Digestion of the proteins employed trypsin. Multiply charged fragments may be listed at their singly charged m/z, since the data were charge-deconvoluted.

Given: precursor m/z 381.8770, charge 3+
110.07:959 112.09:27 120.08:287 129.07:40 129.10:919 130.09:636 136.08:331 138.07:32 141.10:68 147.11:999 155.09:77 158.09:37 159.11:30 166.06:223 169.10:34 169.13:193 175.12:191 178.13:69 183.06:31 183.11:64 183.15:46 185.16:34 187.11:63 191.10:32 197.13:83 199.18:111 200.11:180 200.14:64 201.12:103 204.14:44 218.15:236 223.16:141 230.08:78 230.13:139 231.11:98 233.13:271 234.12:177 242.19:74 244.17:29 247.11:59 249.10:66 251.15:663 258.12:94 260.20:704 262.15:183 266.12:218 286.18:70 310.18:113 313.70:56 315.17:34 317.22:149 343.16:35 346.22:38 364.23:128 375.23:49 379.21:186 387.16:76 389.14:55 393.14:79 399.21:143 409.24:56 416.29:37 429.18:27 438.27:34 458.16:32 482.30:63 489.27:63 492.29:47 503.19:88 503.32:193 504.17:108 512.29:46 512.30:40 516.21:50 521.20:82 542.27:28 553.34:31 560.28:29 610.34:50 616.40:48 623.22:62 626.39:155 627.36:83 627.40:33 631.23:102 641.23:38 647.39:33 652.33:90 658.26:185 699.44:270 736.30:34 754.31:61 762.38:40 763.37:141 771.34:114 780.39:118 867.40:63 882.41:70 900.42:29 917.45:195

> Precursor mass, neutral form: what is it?
That works out to 1142.609 Da: (m/z − 1.00728) × 3.

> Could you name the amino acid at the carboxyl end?
Lysine [K].

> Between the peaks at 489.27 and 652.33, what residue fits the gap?
gap=163.06; residue=tyrosine (Y); residue mass=163.06

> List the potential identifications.
LLHQYNDIK
Est. probability: 0.99
Next best: none

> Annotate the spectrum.
147.11  y1
260.20  y2
375.23  y3
489.27  y4
652.33  y5
780.39  y6
917.45  y7
364.23  b3
492.29  b4
129.10  y1-H2O
130.09  y1-NH3
242.19  y2-H2O
762.38  y6-H2O
763.37  y6-NH3
900.42  y7-NH3
346.22  b3-H2O
867.40  b7-NH3
199.18  a2
343.16  int. NDI
379.21  int. LHQ
393.14  int. YND
521.20  int. QYND
542.27  int. LHQY
110.07  imm. H
136.08  imm. Y

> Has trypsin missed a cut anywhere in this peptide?
Missed sites: 0.

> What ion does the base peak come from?
The peak at m/z 147.11 is assigned to y1, which represents the last residue (K), charge 1+.